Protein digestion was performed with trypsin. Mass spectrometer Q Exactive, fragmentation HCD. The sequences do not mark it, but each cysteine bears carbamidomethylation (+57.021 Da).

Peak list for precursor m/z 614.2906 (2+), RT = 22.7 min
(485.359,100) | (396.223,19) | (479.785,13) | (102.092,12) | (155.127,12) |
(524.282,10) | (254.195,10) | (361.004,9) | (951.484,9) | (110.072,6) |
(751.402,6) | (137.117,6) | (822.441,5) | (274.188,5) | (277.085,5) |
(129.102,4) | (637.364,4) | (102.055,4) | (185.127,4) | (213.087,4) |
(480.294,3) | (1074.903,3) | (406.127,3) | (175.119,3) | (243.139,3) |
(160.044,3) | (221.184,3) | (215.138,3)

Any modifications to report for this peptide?
The answer is yes: oxidation on M1 and a heavy SILAC label on R10.

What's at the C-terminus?
Arginine, R.

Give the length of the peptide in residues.
Residues: 10.

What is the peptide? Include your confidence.
1. M[+15.9949]EEANIQPNR[+10.0083]: 0.99

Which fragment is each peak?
[(102.055, "Imm-E"), (185.127, "y1"), (213.087, "b2-CH4SO"), (277.085, "b2"), (396.223, "y3"), (406.127, "b3"), (524.282, "y4"), (637.364, "y5"), (751.402, "y6"), (822.441, "y7"), (951.484, "y8")]

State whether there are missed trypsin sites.
Count: 0.

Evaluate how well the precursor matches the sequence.
The calculated value is m/z 614.2867, and the resulting error is +6.3 ppm.

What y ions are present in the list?
y1, y3, y4, y5, y6, y7 and y8.

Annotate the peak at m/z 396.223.
The peak at m/z 396.223 belongs to y3, i.e. the last 3 residues (PNR), charge 1+.